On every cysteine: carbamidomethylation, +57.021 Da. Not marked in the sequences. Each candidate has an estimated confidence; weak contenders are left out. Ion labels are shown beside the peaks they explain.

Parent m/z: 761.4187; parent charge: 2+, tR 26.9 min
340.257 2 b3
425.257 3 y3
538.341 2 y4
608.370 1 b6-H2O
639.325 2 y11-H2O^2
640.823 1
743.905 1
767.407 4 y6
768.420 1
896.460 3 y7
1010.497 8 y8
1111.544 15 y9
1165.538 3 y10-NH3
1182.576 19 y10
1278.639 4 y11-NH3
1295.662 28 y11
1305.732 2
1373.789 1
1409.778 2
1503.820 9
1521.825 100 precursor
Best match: LIIATNENDILHR, probability 99%
PTMs: none
Molecular formula: C66H112N20O21
Monoisotopic mass: 1520.8311 Da
Precursor mass error: -5.4 ppm
Intensity explained: 91%
Cleavages seen: 8 of 12
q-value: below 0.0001
Source protein: Threonine synthase (PDIGIT_LOCUS797, A0A9W4XDE9)

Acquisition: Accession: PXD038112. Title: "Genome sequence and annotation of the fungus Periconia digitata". The sample analysed here came from Periconia digitata. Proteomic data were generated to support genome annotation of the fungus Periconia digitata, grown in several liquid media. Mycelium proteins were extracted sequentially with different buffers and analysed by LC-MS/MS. The sample: strain: Y3 (CNCM I-4278); material: mycelium. Peptides were generated by digestion with trypsin. Measurements were performed with timsTOF Pro as the instrument.